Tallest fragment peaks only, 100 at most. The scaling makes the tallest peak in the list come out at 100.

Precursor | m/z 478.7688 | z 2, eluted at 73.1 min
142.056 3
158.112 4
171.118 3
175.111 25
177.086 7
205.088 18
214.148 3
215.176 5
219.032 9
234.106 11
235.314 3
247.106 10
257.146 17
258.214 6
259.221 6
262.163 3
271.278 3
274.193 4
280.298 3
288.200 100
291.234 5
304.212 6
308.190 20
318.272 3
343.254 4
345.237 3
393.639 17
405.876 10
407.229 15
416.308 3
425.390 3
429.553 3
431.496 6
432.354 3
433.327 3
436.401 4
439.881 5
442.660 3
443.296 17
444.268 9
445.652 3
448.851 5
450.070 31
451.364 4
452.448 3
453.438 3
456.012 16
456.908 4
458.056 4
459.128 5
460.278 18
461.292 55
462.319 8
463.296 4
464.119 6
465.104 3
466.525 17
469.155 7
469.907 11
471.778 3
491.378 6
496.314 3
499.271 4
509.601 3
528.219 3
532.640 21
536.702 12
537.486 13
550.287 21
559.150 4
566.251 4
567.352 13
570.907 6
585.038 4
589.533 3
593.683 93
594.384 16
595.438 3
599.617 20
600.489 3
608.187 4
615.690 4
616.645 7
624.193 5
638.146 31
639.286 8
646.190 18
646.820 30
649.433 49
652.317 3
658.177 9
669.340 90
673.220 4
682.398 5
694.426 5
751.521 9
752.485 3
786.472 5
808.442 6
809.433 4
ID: IH(+57.02)VFDIR
Assignment confidence: about even
Other possibilities: (+57.02)-IHVFDIR - less likely
The fragments leave the site open.
Fragment assignments for the first candidate:
mz,ion
288.200,y2
550.287,y4
407.229,b3
669.340,b5

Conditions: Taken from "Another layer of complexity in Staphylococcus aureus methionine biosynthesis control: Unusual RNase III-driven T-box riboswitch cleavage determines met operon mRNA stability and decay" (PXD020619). Sample organism: Staphylococcus aureus subsp. aureus str. Newman. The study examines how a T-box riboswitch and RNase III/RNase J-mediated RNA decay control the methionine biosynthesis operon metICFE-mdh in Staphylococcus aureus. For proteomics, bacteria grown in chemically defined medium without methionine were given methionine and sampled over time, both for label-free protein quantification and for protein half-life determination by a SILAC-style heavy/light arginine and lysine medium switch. The digest was prepared with trypsin. Fragmentation was done with CID.